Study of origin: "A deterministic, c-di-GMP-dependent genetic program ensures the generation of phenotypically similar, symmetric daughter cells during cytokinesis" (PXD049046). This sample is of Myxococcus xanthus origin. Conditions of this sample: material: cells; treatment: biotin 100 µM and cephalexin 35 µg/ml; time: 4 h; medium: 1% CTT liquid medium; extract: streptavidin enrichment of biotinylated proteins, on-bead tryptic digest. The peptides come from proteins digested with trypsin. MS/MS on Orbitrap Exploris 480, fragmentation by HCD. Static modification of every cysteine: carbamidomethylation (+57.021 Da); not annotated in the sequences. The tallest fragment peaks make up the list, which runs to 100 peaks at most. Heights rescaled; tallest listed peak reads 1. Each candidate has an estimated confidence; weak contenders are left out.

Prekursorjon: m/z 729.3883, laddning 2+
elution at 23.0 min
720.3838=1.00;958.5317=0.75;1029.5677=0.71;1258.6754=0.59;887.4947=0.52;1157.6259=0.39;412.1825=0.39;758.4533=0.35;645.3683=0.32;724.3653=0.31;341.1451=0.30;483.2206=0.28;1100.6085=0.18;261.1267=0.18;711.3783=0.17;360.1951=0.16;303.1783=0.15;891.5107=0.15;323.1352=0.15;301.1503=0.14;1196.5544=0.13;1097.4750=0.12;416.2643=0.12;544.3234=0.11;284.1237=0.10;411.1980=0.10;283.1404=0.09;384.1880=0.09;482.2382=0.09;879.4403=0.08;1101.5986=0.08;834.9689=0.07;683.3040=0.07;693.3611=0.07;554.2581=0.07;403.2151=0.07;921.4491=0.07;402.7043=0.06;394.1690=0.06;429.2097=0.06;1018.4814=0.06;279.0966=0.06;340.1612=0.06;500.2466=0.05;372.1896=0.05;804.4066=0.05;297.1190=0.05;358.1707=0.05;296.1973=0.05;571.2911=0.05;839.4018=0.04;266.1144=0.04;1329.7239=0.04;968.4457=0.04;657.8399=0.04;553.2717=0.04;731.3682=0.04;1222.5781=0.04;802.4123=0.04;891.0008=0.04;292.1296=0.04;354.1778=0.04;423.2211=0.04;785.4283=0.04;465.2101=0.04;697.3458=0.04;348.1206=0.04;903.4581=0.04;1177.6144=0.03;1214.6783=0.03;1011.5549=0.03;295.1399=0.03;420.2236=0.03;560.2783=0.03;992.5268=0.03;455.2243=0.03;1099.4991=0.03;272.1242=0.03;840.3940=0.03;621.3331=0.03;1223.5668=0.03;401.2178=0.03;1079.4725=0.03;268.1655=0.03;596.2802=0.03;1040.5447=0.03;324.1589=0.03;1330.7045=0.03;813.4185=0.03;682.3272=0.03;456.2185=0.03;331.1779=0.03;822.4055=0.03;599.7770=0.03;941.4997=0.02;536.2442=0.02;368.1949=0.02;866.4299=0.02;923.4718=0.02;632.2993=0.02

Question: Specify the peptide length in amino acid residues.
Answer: Number of residues: 15.

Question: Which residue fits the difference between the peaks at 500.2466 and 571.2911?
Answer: The residue matching the gap of 71.0445 is alanine (A), residue mass 71.0371.

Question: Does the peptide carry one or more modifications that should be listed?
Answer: No, none.

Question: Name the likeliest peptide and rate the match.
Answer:
1. QATGAAAELTQLAGR | confident, 99%

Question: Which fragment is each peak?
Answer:
272.1242 internal-AAE
283.1404 b3-H2O
284.1237 b3-NH3
301.1503 b3
303.1783 y3
340.1612 b4-H2O
341.1451 b4-NH3
358.1707 b4
401.2178 a5
411.1980 b5-H2O
412.1825 b5-NH3
416.2643 y4
429.2097 b5
482.2382 b6-H2O
483.2206 b6-NH3
500.2466 b6
544.3234 y5
553.2717 b7-H2O
554.2581 b7-NH3
571.2911 b7
621.3331 y13-NH3^2+
645.3683 y6
683.3040 b8-NH3
720.3838 p-H2O^2+
758.4533 y7
813.4185 b9
887.4947 y8
941.4997 y9-NH3
958.5317 y9
1011.5549 y10-H2O
1029.5677 y10
1100.6085 y11
1157.6259 y12
1258.6754 y13
1329.7239 y14
Further peaks fit a co-eluting peptide: M(ox)LVEEDPGFFEK, 2+, precursor 728.84. Ions: b2 261.1267, b3 360.1951, y3 423.2211, y6 724.3653, y9 1097.4750, y10 1196.5544